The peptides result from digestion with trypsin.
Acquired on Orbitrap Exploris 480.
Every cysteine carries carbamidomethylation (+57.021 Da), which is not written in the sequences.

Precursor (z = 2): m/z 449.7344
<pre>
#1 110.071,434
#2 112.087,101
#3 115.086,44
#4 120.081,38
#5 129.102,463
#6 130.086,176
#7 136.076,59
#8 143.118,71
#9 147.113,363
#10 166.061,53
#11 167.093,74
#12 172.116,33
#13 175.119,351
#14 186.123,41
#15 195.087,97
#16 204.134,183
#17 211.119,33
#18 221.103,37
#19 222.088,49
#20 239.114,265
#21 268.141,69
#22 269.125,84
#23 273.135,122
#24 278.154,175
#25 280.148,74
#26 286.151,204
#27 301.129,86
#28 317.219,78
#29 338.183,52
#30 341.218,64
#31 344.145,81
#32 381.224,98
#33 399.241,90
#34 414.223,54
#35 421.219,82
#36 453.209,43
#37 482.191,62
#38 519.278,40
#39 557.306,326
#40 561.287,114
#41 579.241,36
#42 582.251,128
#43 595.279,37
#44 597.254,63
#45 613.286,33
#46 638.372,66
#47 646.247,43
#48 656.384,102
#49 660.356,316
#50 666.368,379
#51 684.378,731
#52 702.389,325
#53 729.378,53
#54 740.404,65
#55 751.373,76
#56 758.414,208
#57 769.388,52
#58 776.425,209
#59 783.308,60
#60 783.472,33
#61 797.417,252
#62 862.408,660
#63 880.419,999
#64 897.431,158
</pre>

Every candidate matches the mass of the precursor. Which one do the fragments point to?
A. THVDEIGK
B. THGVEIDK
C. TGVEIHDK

Candidate A.

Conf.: almost certain
Ions assigned: 110.071 imm H | 129.102 y1-H2O | 130.086 y1-NH3 | 147.113 y1 | 186.123 y2-H2O | 204.134 y2 | 211.119 a2 | 221.103 b2-H2O | 239.114 b2 | 317.219 y3 | 338.183 b3 | 344.145 internal VDE | 453.209 b4 | 561.287 y5 | 582.251 b5 | 660.356 y6 | 797.417 y7